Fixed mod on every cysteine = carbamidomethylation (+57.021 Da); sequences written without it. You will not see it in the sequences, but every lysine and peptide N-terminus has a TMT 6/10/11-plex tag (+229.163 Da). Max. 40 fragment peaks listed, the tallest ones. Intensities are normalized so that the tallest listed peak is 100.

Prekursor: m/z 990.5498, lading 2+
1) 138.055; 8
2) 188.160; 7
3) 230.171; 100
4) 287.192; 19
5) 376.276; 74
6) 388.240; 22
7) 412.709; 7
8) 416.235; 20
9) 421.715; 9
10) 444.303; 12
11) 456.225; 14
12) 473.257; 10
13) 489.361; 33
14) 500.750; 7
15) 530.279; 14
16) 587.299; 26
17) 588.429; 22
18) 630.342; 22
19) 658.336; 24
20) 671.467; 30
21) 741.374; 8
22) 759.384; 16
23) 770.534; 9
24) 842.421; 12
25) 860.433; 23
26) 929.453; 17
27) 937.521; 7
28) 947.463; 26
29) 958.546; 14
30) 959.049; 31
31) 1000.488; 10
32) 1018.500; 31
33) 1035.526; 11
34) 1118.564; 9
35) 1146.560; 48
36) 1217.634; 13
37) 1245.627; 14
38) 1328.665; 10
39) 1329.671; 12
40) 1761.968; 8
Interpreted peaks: 230.171 (whole tag), 287.192 (b1), 376.276 (y1), 388.240 (a2), 416.235 (b2), 473.257 (b3), 489.361 (y2), 530.279 (b4), 587.299 (b5), 588.429 (y3), 630.342 (a6), 658.336 (b6), 671.467 (y4-64), 741.374 (b7-18), 759.384 (b7), 770.534 (y5-64), 842.421 (b8-18), 860.433 (b8), 929.453 (b9-18), 947.463 (b9), 958.546 (precursor-64^2+), 959.049 (precursor-64^2+ 13C), 1000.488 (b10-18), 1018.500 (b10), 1118.564 (a11), 1146.560 (b11), 1217.634 (a12), 1245.627 (b12), 1328.665 (b13-64), 1329.671 (b13-64 13C)
Best hit: GEGGGATTSAQVM[Oxidation]VIK (very strong, 99%)
Modified residues: oxidation on M13
Calculated mass: 1979.0763 Da
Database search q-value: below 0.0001
Protein: Methyl-CpG-binding protein 2 (Mecp2, Q9Z2D6)
Species: Mus musculus
Measured neutral mass: 1979.085 Da

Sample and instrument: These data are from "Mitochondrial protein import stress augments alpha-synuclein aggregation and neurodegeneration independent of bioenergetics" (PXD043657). The sample was sourced from Mus musculus. Recorded for this sample: material: spinal cord, Triton X-100 insoluble fraction; extract: 0.5% Triton X-100 insoluble fraction. Digestion protease: trypsin. Spectra were acquired on Orbitrap Fusion Lumos.